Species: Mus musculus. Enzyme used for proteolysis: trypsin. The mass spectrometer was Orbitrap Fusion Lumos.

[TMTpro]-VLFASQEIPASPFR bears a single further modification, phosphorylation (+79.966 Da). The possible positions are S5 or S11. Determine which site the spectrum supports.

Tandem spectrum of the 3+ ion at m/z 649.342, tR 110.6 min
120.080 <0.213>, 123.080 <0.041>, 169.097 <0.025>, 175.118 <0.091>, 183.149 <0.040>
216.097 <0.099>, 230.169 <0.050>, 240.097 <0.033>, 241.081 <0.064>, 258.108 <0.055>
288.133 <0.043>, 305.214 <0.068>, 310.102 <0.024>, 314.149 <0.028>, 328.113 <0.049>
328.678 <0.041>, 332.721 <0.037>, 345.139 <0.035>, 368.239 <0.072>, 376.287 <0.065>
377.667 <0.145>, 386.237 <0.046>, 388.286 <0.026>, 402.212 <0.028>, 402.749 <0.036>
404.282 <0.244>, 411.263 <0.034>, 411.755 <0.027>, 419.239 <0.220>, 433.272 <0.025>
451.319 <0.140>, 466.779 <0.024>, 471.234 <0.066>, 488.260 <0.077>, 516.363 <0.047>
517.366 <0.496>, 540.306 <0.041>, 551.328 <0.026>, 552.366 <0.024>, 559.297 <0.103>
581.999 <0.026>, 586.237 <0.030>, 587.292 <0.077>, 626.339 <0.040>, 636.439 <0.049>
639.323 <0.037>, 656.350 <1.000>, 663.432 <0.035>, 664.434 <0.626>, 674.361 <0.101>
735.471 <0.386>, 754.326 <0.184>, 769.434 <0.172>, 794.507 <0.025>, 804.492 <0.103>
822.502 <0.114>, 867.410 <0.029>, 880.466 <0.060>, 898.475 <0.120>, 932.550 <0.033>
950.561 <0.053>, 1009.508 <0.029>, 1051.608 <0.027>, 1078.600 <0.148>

Evidence: y6++ at 377.667, y6 at 754.326 and b5 at 822.502. Fits S11. Does not fit S5. [TMTpro]-VLFASQEIPAS[Phospho]PFR, with S11 as the site.

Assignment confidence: 99%
Peak identities:
175.118 → y1
419.239 → y3
586.237 → y4
754.326 → y6
377.667 → y6++
867.410 → y7
404.282 → b1
517.366 → b2
664.434 → b3
735.471 → b4
822.502 → b5
950.561 → b6
402.212 → y3-NH3
488.260 → y4-H3PO4
559.297 → y5-H3PO4
656.350 → y6-H3PO4
328.678 → y6-H3PO4++
769.434 → y7-H3PO4
898.475 → y8-H3PO4
804.492 → b5-H2O
932.550 → b6-H2O
376.287 → a1
636.439 → a3
794.507 → a5
169.097 → internal-PA
216.097 → internal-SQ
240.097 → internal-QE-H2O
258.108 → internal-QE
345.139 → internal-SQE
120.080 → Imm-F
305.214 → cleaved tag